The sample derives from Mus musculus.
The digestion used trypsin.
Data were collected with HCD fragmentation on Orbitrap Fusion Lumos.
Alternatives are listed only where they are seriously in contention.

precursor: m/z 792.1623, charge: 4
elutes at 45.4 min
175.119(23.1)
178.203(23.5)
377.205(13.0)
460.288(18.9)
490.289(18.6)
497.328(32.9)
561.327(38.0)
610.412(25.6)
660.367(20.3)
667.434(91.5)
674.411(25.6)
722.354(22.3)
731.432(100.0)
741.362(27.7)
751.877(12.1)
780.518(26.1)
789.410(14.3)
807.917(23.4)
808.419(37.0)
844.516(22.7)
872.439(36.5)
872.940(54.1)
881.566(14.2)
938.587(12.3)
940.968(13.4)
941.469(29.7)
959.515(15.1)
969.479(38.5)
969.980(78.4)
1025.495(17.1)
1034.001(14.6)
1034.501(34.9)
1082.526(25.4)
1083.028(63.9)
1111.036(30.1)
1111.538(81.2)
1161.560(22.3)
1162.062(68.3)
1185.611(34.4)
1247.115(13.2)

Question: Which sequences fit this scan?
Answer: [TMT6plex]-M[Oxidation]LALGITGPEGHELC[Carbamidomethyl]RPEAVEAEATLR - 99%

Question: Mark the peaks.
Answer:
- 731.432: b5
- 667.434: b5-CH4SO
- 969.980: y17^2 iso1
- 1083.028: y19^2 iso1
- 872.940: y15^2 iso1
- 969.479: y17^2
- 561.327: b3
- 808.419: y14^2 iso1
- 872.439: y15^2
- 1034.501: y18^2 iso1
- 1185.611: y11
- 497.328: b3-CH4SO
- 1111.036: y20^2
- 941.469: y16^2 iso1
- 780.518: b6-CH4SO
- 674.411: b4
- 610.412: b4-CH4SO
- 1082.526: y19^2
- 807.917: y14^2
- 175.119: y1
- 844.516: b6
- 1161.560: y21^2
- 660.367: y6
- 460.288: y4
- 490.289: b2
- 1025.495: y18-NH3^2
- 959.515: y9
- 1034.001: y18^2
- 789.410: y7
- 881.566: b7-CH4SO
- 940.968: y16^2
- 377.205: b1
- 938.587: b8-CH4SO

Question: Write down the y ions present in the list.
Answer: y1, y4, y6, y7, y9, y11, y14, y15, y16, y17, y18, y19, y20 and y21.

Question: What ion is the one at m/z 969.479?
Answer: Identity of m/z 969.479: y17^2 - the last 17 residues (GHELCRPEAVEAEATLR), charge 2+.

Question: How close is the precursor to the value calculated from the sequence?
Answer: Using the theoretical m/z of 792.1613, one obtains an error of +1.3 ppm.

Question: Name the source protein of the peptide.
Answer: Dihydropyrimidinase (Dpys, Q9EQF5), residues 206 to 232.